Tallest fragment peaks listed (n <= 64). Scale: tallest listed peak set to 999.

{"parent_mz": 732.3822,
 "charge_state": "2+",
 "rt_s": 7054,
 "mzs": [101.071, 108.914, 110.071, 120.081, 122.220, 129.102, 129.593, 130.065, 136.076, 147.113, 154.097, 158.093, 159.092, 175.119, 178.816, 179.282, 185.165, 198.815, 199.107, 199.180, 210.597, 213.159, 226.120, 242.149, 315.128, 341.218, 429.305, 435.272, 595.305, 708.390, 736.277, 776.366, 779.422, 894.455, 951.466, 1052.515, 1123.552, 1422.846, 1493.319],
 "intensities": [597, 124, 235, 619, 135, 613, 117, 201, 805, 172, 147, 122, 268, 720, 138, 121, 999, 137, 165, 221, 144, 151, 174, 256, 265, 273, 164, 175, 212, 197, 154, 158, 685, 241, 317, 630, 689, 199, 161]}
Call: VIQATGDAIC[Carbamidomethyl]IFR (0.90)
Modifications: carbamidomethylation on C10; Theoretical neutral mass: 1462.7602 Da; Precursor error: -7.1 ppm; Share of listed intensity explained: 58%; Protein: FACT complex subunit SSRP1 (SSRP1, Q08945); Protein positions: 191-203
Peak annotations: [(175.119, "y1+"), (435.272, "y3+"), (595.305, "y4+"), (708.390, "y5+"), (779.422, "y6+"), (894.455, "y7+"), (951.466, "y8+"), (1052.515, "y9+"), (1123.552, "y10+"), (213.159, "b2+"), (341.218, "b3+"), (158.093, "y1-NH3+"), (185.165, "a2+"), (242.149, "int IQ"), (101.071, "Imm-Q"), (120.081, "Imm-F")]

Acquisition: Organism(s): Homo sapiens. Peptides were fragmented with HCD.